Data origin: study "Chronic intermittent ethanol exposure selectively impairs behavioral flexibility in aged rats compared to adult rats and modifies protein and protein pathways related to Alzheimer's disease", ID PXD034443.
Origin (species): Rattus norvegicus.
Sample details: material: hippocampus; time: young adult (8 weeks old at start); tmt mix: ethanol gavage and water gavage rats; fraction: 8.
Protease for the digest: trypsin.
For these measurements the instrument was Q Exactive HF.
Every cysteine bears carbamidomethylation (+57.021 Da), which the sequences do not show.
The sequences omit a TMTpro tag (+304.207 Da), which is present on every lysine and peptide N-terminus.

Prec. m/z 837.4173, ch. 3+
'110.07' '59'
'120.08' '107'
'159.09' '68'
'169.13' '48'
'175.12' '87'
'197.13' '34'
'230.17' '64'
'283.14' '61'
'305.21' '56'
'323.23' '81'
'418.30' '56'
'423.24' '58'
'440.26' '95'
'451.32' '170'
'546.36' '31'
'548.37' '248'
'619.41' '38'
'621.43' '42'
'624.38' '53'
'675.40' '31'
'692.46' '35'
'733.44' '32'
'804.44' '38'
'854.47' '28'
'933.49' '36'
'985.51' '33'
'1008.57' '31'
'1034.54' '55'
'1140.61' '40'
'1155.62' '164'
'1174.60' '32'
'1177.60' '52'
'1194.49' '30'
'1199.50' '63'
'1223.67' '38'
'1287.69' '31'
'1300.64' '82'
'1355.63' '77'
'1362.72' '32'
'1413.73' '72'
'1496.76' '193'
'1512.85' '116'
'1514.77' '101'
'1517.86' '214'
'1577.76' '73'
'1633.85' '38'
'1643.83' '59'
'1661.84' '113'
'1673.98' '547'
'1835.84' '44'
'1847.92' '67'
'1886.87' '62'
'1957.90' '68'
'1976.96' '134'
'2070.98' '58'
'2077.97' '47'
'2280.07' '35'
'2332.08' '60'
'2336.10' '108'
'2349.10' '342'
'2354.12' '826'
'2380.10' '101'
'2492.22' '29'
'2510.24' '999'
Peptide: QLEEETSPDGIMTEALPPAR with a sodium ion in place of a proton (+21.982 Da); the site is not settled 0.90
From protein: NADH dehydrogenase [ubiquinone] 1 beta subcomplex subunit 9 (Ndufb9, B5DER0) | Position in protein: 139-158
Peak assignments: 175.12 = y1+, 440.26 = y4+, 624.38 = y6+, 854.47 = y8+, 985.51 = y9+, 1155.62 = y11+, 1577.76 = y15+, 1835.84 = y17+, 2077.97 = y19+, 546.36 = b2+, 675.40 = b3+, 804.44 = b4+, 933.49 = b5+, 1034.54 = b6+, 1355.63 = b9+, 1886.87 = b14+, 1957.90 = b15+, 2070.98 = b16+, 423.24 = y4-NH3+, 2510.24 = parent+, 305.21 = cleaved tag